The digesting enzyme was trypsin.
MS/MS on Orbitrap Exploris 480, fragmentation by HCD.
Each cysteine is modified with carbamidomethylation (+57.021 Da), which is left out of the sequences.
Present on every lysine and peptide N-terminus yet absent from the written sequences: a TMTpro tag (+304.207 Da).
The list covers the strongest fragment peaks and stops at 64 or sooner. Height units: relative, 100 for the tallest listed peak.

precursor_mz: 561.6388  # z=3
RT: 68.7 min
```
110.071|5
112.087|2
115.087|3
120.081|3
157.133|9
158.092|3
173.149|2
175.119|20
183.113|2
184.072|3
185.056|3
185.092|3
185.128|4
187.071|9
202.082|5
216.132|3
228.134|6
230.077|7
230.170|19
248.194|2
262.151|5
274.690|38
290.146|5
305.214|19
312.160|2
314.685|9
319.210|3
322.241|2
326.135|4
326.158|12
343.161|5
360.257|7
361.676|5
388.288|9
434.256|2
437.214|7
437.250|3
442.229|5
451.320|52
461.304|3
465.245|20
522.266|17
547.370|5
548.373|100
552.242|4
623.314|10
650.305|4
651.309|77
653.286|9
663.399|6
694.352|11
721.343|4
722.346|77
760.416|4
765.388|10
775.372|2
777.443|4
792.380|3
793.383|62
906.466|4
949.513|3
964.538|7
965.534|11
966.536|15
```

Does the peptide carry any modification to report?
No, none.

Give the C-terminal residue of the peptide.
The residue is lysine (K).

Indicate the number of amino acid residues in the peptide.
10 residues in total.

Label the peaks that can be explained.
451.32: y1 +K
548.37: y2 +P
274.69: y2²⁺
663.40: y3 +D
777.44: y4 +N
465.25: b1 +C
522.27: b2 +G
651.31: b3 +E
722.35: b4 +A
793.38: b5 +A
906.47: b6 +L
760.42: y4-NH3
775.37: b5-H2O
437.25: a1
623.31: a3
694.35: a4
765.39: a5
157.13: internal AL-CO
185.13: internal AL
187.07: internal GE
202.08: internal ND-CO
228.13: internal LN
230.08: internal ND
343.16: internal LND
305.21: intact tag

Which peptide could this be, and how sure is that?
CGEAALNDPK (99%)